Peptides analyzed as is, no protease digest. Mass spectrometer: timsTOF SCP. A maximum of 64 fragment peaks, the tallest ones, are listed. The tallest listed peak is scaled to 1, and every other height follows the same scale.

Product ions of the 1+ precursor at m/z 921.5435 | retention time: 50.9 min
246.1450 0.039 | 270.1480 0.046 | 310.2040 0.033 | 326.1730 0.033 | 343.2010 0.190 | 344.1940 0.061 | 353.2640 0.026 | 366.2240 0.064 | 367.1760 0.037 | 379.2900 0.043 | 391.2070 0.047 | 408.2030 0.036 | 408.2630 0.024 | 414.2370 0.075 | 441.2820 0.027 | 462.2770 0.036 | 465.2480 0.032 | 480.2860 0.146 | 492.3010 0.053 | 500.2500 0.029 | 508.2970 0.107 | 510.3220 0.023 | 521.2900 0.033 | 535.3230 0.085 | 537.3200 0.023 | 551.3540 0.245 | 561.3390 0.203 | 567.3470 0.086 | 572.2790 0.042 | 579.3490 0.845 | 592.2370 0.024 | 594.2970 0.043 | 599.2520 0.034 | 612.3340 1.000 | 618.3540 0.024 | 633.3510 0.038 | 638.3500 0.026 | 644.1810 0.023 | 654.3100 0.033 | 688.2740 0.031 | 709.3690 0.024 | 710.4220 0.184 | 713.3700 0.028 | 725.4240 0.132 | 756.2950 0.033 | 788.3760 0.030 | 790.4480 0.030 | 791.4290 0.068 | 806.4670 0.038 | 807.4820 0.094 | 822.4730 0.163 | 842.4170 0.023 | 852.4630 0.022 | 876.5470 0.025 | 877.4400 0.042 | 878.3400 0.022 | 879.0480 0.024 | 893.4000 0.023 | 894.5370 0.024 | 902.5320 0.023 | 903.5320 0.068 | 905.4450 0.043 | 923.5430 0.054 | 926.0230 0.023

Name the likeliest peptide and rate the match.
VPLPTAPNI
Estimated confidence: near certain, 99%

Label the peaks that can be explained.
612.33	y6
579.35	b6
551.35	a6
561.34	b6-H2O
343.20	y3
822.47	y8
480.29	internal PLPTA
725.42	y7
414.24	y4
903.53	parent-H2O
270.15	internal PTA
246.15	y2
790.45	b8

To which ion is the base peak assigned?
m/z 612.3340 is identified as y6, representing the last 6 residues (PTAPNI), charge 1+.